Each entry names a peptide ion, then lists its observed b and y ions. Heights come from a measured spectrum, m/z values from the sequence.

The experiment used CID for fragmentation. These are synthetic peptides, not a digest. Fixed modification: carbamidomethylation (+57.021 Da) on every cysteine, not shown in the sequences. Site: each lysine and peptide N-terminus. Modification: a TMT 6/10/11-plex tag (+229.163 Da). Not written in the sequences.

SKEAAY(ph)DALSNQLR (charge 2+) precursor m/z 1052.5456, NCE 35
[401.233,2] = y7 2+
[416.262,4] = y3
[458.746,1] = y8 2+
[530.305,8] = y4
[617.337,13] = y5
[674.460,8] = b2
[687.839,4] = b8 2+
[715.819,5] = y12 2+
[730.421,5] = y6
[744.381,7] = b9 2+
[787.897,4] = b10 2+
[801.458,100] = y7
[803.503,25] = b3
[874.540,14] = b4
[894.448,7] = y13 2+
[908.948,5] = b12 2+
[916.485,12] = y8
[945.577,18] = b5
[965.490,11] = b13 2+
[1159.514,5] = y9
[1188.607,8] = b6
[1230.551,8] = y10
[1301.589,26] = y11
[1303.634,65] = b7
[1374.671,5] = b8
[1430.631,6] = y12
[1487.755,14] = b9
[1574.787,1] = b10
[1787.889,2] = y13
[1816.888,3] = b12
[1929.972,8] = b13

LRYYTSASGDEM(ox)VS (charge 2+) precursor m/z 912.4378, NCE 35
[586.319,3] = b8 2+
[672.343,100] = b10 2+
[736.865,39] = b11 2+
[740.277,3] = y7
[810.382,61] = b12 2+
[811.314,3] = y8
[825.482,8] = b4
[859.917,50] = b13 2+
[1013.562,3] = b6
[1084.599,8] = b7
[1171.631,5] = b8
[1343.679,8] = b10
[1472.722,3] = b11

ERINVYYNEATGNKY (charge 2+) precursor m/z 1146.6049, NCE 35
[359.213,4] = b1
[515.314,16] = b2
[539.339,18] = y2
[584.322,4] = b7 2+
[628.398,5] = b3
[641.343,11] = b8 2+
[653.382,9] = y3
[705.864,7] = b9 2+
[710.403,42] = y4
[726.354,4] = y10 2+
[741.383,4] = b10 2+
[742.441,21] = b4
[775.888,1] = y11 2+
[811.451,45] = y5
[820.418,2] = b12 2+
[841.509,28] = b5
[877.439,8] = b13 2+
[882.488,100] = y6
[889.452,5] = y13 2+
[967.502,91] = y14 2+
[1004.573,25] = b6
[1011.531,27] = y7
[1125.574,51] = y8
[1167.636,22] = b7
[1281.679,29] = b8
[1288.637,35] = y9
[1410.721,56] = b9
[1451.700,40] = y10
[1481.759,37] = b10
[1550.769,4] = y11
[1582.806,33] = b11
[1639.828,7] = b12
[1664.812,11] = y12
[1753.871,7] = b13
[1777.896,23] = y13
[1933.997,3] = y14

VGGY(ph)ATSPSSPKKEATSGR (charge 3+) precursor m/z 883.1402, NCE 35
[319.172,2] = y3
[329.239,9] = b1
[386.260,4] = b2
[420.220,2] = y4
[443.282,3] = b3
[489.283,2] = y7 2+
[491.257,11] = y5
[620.300,4] = y6
[667.911,2] = y8 2+
[686.311,4] = b4
[716.438,36] = y9 2+
[757.348,6] = b5
[759.954,25] = y10 2+
[803.470,10] = y11 2+
[835.931,60] = b12 2+
[851.996,100] = y12 2+
[858.396,13] = b6
[895.512,15] = y13 2+
[945.428,6] = b7
[977.558,4] = y7
[981.555,7] = y15 2+
[1014.560,5] = b13 2+
[1042.481,4] = b8
[1079.082,18] = b14 2+
[1103.069,4] = y16 2+
[1114.600,4] = b15 2+
[1129.513,2] = b9
[1131.580,8] = y17 2+
[1160.091,17] = y18 2+
[1165.124,3] = b16 2+
[1208.640,1] = b17 2+
[1216.545,1] = b10
[1237.151,17] = b18 2+
[1431.868,2] = y9
[1518.900,2] = y10

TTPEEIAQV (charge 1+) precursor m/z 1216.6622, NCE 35
[432.266,14] = b2
[658.361,23] = b4
[785.404,15] = y7
[787.404,86] = b5
[886.452,6] = y8
[900.488,82] = b6
[971.525,77] = b7
[1099.583,100] = b8

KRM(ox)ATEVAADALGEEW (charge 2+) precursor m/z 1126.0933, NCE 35
[587.428,11] = b1
[633.288,2] = y5
[704.325,16] = y6
[716.921,4] = b9 2+
[743.529,18] = b2
[774.434,100] = b10 2+
[809.953,20] = b11 2+
[819.352,4] = y7
[866.495,20] = b12 2+
[890.389,5] = y8
[895.006,5] = b13 2+
[959.527,32] = b14 2+
[961.426,11] = y9
[1024.048,66] = b15 2+
[1060.495,5] = y10
[1062.649,11] = b5
[1191.692,7] = b6
[1290.585,7] = y12
[1361.622,5] = y13
[1432.835,4] = b9
[1547.862,20] = b10
[1618.899,2] = b11
[1664.758,4] = y15

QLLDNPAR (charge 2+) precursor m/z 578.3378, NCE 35
[175.119,4] = y1
[229.130,1] = y4 2+
[343.209,4] = y3
[358.229,9] = b1
[457.252,94] = y4
[471.313,9] = b2
[572.279,2] = y5
[584.397,5] = b3
[685.363,5] = y6
[699.424,100] = b4
[798.447,9] = y7
[813.467,16] = b5
[910.520,2] = b6
[981.557,9] = b7

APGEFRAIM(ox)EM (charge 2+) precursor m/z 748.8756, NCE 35
[279.101,1] = y2
[301.207,64] = b1
[398.260,1] = b2
[426.136,4] = y3
[444.250,12] = b6 2+
[455.282,4] = b3
[457.217,3] = y7 2+
[479.769,5] = b7 2+
[521.738,2] = y8 2+
[536.311,7] = b8 2+
[539.220,3] = y4
[550.249,1] = y9 2+
[584.324,75] = b4
[598.776,8] = y10 2+
[609.829,9] = b9 2+
[610.258,6] = y5
[674.350,43] = b10 2+
[731.393,19] = b5
[766.359,2] = y6
[887.494,4] = b6
[913.427,49] = y7
[958.531,2] = b7
[1042.470,1] = y8
[1071.615,5] = b8
[1099.491,3] = y9
[1196.544,100] = y10
[1218.650,1] = b9

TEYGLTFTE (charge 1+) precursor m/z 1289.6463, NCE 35
[460.260,24] = b2
[623.324,28] = b3
[680.345,48] = b4
[793.429,79] = b5
[830.393,3] = y7
[894.477,77] = b6
[959.436,2] = y8
[1041.545,64] = b7
[1142.593,100] = b8

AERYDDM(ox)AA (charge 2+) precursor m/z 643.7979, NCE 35
[301.207,1] = b1
[308.127,1] = y3
[430.250,4] = b2
[432.724,41] = b5 2+
[490.238,100] = b6 2+
[563.755,13] = b7 2+
[586.351,4] = b3
[599.274,17] = b8 2+
[857.346,2] = y7
[864.441,2] = b5
[979.468,4] = b6
[986.388,1] = y8

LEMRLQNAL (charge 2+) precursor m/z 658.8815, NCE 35
[317.182,2] = y3
[343.254,18] = b1
[380.223,11] = b4 2+
[423.237,3] = y7 2+
[436.765,5] = b5 2+
[445.241,5] = y4
[472.297,55] = b2
[487.758,5] = y8 2+
[500.794,20] = b6 2+
[558.325,65] = y5
[593.334,100] = b8 2+
[603.337,45] = b3
[714.426,6] = y6
[759.438,6] = b4
[845.466,51] = y7
[872.523,5] = b5
[974.509,26] = y8
[1000.581,3] = b6
[1114.624,2] = b7

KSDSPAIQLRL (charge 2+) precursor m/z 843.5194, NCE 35
[522.808,5] = b6 2+
[529.346,3] = y4
[579.350,5] = b7 2+
[587.428,11] = b1
[642.430,2] = y5
[643.379,13] = b8 2+
[674.460,3] = b2
[699.922,5] = b9 2+
[713.467,2] = y6
[777.972,32] = b10 2+
[789.487,100] = b3
[810.520,9] = y7
[876.519,5] = b4
[897.552,88] = y8
[1012.579,3] = y9
[1044.609,3] = b6
[1099.611,10] = y10
[1157.693,6] = b7
[1285.752,3] = b8
[1398.836,2] = b9

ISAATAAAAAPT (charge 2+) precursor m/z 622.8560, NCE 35
[217.118,36] = y2
[288.155,5] = y3
[343.254,3] = b1
[430.286,3] = b2
[501.323,3] = b3
[572.361,20] = b4
[744.445,3] = b6
[815.482,4] = b7
[886.520,4] = b8
[902.458,4] = y11
[957.557,12] = b9
[1028.594,100] = b10